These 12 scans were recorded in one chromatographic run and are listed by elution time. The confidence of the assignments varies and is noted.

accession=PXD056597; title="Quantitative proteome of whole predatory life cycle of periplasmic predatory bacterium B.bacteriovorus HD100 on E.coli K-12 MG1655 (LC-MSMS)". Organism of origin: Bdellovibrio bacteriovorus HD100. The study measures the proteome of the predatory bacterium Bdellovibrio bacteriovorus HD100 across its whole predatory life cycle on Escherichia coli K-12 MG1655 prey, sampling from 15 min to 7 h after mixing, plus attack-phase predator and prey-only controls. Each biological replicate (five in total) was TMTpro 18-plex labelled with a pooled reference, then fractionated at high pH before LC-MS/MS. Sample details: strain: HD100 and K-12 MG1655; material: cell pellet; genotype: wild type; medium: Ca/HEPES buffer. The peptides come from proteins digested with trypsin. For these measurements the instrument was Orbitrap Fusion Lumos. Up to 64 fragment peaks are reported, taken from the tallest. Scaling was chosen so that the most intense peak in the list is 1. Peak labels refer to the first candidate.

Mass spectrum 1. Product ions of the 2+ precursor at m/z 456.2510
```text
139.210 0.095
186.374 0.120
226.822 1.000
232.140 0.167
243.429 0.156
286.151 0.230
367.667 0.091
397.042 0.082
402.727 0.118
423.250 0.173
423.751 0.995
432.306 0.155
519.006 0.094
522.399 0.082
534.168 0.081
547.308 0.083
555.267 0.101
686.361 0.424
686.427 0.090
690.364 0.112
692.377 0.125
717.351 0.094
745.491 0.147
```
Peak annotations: nothing assigned
First choice: unidentified

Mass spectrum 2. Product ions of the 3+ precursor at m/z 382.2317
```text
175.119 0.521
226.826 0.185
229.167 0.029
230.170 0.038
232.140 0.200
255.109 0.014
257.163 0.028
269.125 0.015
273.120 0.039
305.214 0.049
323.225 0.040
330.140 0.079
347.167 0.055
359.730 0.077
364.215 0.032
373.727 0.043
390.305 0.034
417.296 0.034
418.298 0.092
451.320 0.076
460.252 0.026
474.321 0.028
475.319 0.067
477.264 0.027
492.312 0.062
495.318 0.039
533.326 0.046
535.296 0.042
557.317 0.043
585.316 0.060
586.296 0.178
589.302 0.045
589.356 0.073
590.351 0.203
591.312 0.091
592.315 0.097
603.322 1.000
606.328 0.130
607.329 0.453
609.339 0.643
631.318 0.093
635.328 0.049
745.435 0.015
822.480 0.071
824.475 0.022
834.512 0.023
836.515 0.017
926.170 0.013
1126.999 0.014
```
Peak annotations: nothing assigned
First choice: not identified

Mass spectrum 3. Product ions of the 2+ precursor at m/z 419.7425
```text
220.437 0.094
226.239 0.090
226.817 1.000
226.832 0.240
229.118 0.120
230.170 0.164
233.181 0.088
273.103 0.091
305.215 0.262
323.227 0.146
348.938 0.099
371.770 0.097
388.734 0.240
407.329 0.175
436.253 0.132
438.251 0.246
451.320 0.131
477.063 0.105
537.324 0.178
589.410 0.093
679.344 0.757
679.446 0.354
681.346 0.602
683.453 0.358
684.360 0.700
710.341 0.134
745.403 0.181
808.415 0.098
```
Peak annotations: nothing assigned
First choice: none found

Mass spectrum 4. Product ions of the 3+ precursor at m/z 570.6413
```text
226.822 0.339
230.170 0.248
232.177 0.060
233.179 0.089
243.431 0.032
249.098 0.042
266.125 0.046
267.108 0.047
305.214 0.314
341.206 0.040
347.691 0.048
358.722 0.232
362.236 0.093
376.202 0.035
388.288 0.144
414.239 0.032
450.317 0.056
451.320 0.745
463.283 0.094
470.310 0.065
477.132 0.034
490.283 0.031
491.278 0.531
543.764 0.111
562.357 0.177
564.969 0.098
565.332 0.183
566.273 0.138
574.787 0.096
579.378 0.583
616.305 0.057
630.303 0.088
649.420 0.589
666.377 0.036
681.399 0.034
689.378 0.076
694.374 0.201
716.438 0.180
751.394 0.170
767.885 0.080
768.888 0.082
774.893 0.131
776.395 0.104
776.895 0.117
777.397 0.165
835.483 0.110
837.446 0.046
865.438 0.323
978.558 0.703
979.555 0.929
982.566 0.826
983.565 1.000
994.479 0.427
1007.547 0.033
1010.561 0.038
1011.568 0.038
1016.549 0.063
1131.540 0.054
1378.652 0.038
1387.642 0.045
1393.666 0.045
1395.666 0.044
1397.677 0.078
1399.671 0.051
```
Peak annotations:
451.320,y1 +K[TMTpro]
579.378,y2 +Q
716.438,y3 +H
358.722,y3++
1016.549,y6 +GNE
565.332,b2 +[TMTpro]-PY
694.374,b3 +E
751.394,b4 +G
865.438,b5 +N
994.479,b6 +E
1131.540,b7 +H
566.273,b7++
630.303,b8++ +Q
562.357,y2-NH3
414.239,y4-H2O++
666.377,a3
837.446,a5
564.969,p-NH3+++
305.214,cleaved tag
First choice: [TMTpro]-PYEGNEHQK[TMTpro] - 0.90
Error: -0.5 ppm | Stretches of unproven order: P1-Y2

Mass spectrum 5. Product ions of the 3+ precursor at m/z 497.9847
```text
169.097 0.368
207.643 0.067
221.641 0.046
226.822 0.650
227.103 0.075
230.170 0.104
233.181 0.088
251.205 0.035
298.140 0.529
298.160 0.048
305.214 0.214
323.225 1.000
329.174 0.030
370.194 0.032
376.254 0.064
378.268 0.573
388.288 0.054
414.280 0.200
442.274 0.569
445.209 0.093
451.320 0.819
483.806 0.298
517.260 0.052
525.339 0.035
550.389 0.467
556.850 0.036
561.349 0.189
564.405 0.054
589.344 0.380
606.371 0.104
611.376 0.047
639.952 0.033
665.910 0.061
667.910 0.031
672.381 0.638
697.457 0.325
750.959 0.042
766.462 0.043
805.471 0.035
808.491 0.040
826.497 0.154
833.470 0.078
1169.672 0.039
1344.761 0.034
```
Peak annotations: nothing assigned
First choice: not identified

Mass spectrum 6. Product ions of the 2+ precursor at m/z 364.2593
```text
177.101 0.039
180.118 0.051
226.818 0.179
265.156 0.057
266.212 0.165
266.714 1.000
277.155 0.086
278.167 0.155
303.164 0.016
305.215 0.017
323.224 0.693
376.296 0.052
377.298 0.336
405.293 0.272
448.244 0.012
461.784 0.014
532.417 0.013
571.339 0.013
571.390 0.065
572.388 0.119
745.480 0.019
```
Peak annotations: nothing assigned
First choice: not identified

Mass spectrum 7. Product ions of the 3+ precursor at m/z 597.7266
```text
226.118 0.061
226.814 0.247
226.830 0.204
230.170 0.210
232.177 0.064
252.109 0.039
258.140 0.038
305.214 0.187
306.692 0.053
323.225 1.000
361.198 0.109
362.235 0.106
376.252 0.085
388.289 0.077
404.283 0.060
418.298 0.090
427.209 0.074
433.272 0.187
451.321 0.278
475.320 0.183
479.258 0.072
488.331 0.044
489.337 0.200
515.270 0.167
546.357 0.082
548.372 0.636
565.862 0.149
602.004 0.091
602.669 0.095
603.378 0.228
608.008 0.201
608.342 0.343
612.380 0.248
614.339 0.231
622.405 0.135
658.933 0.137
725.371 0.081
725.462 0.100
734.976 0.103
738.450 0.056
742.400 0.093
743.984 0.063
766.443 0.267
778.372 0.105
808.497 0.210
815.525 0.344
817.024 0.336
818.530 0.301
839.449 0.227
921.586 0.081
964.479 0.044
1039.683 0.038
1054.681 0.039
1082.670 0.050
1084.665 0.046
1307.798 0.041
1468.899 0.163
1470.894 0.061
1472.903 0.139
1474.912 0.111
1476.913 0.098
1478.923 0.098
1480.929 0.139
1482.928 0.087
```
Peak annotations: nothing assigned
First choice: unknown

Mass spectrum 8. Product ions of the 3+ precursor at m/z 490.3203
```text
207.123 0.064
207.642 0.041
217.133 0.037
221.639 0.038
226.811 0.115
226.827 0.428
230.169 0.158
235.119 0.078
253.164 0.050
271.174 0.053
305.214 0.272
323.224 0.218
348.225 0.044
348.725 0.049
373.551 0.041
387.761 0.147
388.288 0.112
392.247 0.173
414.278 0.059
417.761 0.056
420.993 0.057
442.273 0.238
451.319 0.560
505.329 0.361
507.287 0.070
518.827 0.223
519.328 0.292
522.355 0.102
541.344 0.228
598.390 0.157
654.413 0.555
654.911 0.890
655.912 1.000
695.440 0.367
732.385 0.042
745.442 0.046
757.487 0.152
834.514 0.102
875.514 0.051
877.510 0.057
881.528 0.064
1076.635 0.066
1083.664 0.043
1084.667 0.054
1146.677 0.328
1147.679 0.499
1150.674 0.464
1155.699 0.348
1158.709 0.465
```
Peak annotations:
451.319,y1 +K[TMTpro]
598.390,y2 +F
695.440,y3 +P
348.225,y3++
392.247,b1 +[TMTpro]-S
505.329,b2 +L
387.761,b4++ +IR
834.514,y4-NH3
417.761,y4-NH3++
757.487,b4-NH3
305.214,cleaved tag
First choice: [TMTpro]-SLIRPFK[TMTpro] - 0.85; else something unlisted - 0.15
Error: -2.2 ppm | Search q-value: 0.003 | Stretches of unproven order: I3-R4

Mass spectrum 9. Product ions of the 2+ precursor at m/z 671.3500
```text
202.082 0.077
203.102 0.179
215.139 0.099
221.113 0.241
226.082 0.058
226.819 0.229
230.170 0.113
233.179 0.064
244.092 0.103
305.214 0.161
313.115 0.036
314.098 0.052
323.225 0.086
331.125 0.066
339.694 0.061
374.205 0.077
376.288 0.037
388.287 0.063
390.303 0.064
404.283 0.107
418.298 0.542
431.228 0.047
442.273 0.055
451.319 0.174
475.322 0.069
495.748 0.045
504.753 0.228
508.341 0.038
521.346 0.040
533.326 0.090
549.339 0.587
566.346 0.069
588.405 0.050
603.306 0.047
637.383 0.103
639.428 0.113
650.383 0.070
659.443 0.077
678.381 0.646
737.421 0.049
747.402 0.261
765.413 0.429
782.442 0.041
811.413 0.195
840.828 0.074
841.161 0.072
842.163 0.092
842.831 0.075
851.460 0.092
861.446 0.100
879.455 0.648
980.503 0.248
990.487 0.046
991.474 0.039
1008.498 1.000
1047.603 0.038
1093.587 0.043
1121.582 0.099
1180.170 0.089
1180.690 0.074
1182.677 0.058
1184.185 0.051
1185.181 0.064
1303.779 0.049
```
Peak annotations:
221.113,y2 +TT
418.298,b1 +[TMTpro]-L
549.339,b2 +M
678.381,b3 +E
765.413,b4 +S
879.455,b5 +N
1008.498,b6 +E
1121.582,b7 +L
203.102,y2-H2O
747.402,b4-H2O
861.446,b5-H2O
990.487,b6-H2O
991.474,b6-NH3
390.303,a1
521.346,a2
650.383,a3
737.421,a4
851.460,a5
980.503,a6
1093.587,a7
202.082,internal SN
215.139,internal LT
226.082,internal NE-H2O
244.092,internal NE
313.115,internal ESN-H2O
331.125,internal ESN
305.214,cleaved tag
First choice: [TMTpro]-LMESNELTT - 0.95
Error: +2.7 ppm | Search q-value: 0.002 | Stretches of unproven order: none

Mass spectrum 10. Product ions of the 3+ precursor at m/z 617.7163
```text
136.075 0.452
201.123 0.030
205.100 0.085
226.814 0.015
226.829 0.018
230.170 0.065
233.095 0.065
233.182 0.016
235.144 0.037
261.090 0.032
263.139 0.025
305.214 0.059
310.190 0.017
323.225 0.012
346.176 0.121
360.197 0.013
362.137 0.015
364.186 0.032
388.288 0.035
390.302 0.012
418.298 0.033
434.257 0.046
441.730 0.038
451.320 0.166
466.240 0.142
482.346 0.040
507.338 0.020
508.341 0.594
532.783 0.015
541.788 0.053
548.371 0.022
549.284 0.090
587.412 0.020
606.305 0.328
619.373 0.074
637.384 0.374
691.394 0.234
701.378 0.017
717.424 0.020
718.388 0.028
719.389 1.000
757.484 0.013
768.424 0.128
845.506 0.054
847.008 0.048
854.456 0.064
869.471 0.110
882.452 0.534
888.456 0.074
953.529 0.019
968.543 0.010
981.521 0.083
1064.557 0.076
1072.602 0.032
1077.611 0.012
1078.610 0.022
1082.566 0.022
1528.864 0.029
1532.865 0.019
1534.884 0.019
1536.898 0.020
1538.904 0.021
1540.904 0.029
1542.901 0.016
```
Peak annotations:
466.240,y4
888.456,y8
717.424,y10++ +LK[TMTpro]
418.298,b1 +[TMTpro]-I
482.346,b3++ +LK[TMTpro]
587.412,b5++ +PL
757.484,b9++
390.302,a1
136.075,imm Y
305.214,cleaved tag
First choice: [TMTpro]-ILK[TMTpro]PLPDAGYR - 0.40; else something unlisted - 0.60
Probable second peptide in the scan: [TMTpro]-EDGIYVTMEGK[TMTpro], 3+, precursor 617.33. Ions: y1 451.320, y2 508.341, b2 549.284, b3 606.305, y3 637.384, b4 719.389, y4 768.424, y5 869.471, b5 882.452, y6 968.543, b6 981.521, b7 1082.566

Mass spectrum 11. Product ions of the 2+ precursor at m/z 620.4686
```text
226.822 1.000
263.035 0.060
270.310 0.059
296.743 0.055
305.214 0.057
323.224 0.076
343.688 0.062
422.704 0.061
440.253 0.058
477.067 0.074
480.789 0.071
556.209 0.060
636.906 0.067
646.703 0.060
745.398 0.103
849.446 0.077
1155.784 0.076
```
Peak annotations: nothing assigned
First choice: no peptide assigned

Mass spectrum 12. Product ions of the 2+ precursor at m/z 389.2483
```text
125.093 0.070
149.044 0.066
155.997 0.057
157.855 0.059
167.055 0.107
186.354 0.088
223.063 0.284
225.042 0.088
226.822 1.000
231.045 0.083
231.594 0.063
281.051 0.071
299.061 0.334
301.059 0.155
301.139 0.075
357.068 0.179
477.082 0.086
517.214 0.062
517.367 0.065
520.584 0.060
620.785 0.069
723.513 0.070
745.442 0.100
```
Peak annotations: nothing assigned
First choice: not identified